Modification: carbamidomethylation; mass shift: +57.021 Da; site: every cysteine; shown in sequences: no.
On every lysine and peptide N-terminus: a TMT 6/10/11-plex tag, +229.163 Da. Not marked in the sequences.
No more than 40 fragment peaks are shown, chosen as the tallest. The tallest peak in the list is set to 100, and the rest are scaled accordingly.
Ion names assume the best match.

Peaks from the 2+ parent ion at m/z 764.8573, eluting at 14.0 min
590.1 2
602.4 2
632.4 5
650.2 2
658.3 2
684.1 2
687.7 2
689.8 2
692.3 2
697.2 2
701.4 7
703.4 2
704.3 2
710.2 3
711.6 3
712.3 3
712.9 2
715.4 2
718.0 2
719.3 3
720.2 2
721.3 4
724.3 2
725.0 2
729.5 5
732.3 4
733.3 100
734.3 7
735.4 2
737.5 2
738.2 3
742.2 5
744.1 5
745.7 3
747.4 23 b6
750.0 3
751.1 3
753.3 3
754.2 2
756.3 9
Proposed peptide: SAGCAAYM(ox)APER 0.60
Precursor neutral mass: 1527.700 Da

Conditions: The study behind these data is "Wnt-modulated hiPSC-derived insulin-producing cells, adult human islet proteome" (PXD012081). The sample was prepared from Homo sapiens. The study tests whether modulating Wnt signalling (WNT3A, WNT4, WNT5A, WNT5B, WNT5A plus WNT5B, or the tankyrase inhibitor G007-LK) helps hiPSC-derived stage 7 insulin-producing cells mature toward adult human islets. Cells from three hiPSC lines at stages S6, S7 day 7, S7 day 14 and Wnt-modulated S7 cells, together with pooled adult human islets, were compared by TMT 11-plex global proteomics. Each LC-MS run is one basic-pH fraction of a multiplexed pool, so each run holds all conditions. Recorded for this sample: run type: fraction series; material: hiPSC-derived pancreatic endocrine cells and adult pancreatic islets (mixed in TMT pool); extract: basic pH reversed-phase peptide fraction. Proteins were digested with trypsin. Data were collected with CID fragmentation on Orbitrap Fusion. MS2 resolution: low (0.5 m/z tolerance).